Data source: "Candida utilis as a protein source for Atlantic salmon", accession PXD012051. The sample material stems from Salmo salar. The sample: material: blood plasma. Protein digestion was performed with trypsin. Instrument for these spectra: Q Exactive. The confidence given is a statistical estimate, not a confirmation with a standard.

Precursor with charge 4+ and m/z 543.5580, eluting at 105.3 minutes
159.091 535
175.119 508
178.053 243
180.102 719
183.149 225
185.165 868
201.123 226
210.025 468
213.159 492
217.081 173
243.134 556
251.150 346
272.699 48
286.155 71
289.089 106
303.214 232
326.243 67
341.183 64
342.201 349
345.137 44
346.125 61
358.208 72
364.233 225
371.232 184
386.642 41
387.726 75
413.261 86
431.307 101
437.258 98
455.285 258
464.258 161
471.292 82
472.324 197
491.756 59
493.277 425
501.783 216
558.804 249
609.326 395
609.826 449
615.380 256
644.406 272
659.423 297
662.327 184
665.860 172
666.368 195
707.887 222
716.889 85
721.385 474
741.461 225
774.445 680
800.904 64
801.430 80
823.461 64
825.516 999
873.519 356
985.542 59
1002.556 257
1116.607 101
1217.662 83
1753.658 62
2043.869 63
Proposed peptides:
1. LVLEVWTLTNEVDDLKKR 0.99
PTMs: none
Chemical formula: C98H163N25O30
Monoisotopic mass: 2170.1998 Da
Explained intensity: 52%
Cleavages seen: 13 of 17
Protein: Leucine-rich repeat-containing protein DDB_G0290503 isoform X1 (LOC106569441, A0ABM3CUI0)
Protein's organism: Salmo salar
Residues the ladder does not order: L1-V2, V5-L8
Fragment matches: a(2) = 185.165; y(6) = 774.445; int. LE = 243.134; W immonium = 159.091; y(1) = 175.119; b(2) = 213.159; y(10)²⁺ iso1 = 609.826; y(10)²⁺ = 609.326; y(7) = 873.519; int. VLE = 342.201; y(5) = 659.423; b(4) = 455.285; y(8) = 1002.556; y(9)²⁺ = 558.804; y(2) = 303.214; y(12)-NH3²⁺ = 707.887; y(8)²⁺ = 501.783; b(17)³⁺ = 666.368; y(9) = 1116.607; y(3) = 431.307; y(7)²⁺ = 437.258; y(6)²⁺ = 387.726; int. VW = 286.155; b(3) = 326.243; b(7)-H2O = 823.461; y(4)²⁺ = 272.699; int. TNE = 345.137